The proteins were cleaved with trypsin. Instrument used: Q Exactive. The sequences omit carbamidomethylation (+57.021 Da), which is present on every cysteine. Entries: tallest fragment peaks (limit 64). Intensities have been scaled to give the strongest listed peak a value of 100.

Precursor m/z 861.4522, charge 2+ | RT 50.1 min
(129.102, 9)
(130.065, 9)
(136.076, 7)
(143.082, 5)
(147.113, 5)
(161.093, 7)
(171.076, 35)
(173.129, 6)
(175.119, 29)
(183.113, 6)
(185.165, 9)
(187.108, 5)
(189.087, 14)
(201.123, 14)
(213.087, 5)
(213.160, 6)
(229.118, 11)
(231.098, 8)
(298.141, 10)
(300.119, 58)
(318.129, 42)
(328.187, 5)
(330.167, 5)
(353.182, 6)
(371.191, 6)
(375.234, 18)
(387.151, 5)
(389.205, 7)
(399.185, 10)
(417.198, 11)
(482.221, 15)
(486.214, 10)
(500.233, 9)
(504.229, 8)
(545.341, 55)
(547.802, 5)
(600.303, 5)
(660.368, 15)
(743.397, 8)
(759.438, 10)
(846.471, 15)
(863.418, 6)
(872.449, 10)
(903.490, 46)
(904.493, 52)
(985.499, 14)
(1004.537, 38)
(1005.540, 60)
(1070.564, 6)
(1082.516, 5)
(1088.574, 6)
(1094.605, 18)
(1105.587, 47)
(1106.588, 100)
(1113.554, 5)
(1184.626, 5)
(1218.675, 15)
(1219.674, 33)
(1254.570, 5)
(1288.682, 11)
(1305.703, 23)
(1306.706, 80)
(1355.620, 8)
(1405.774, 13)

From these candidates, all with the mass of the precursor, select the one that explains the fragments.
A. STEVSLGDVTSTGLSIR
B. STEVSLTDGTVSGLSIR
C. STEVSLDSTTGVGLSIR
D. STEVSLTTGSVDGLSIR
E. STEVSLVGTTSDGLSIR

The answer is STEVSLTTGSVDGLSIR, option D. The counts of b and y ions that match are 10 for A, 11 for B, 10 for C, 15 for D and 11 for E.

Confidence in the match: almost certain
Fragment ions: 175.119 -> y1 | 375.234 -> y3 | 545.341 -> y5 | 660.368 -> y6 | 759.438 -> y7 | 846.471 -> y8 | 903.490 -> y9 | 1004.537 -> y10 | 1105.587 -> y11 | 1218.675 -> y12 | 1305.703 -> y13 | 189.087 -> b2 | 318.129 -> b3 | 417.198 -> b4 | 504.229 -> b5 | 1288.682 -> y13-NH3 | 171.076 -> b2-H2O | 300.119 -> b3-H2O | 399.185 -> b4-H2O | 161.093 -> a2 | 389.205 -> a4 | 173.129 -> internal SL-CO | 183.113 -> internal SL-H2O | 187.108 -> internal VS | 201.123 -> internal SL | 213.087 -> internal TE-H2O | 229.118 -> internal EV | 231.098 -> internal TE | 330.167 -> internal TEV | 904.493 -> y9 isotope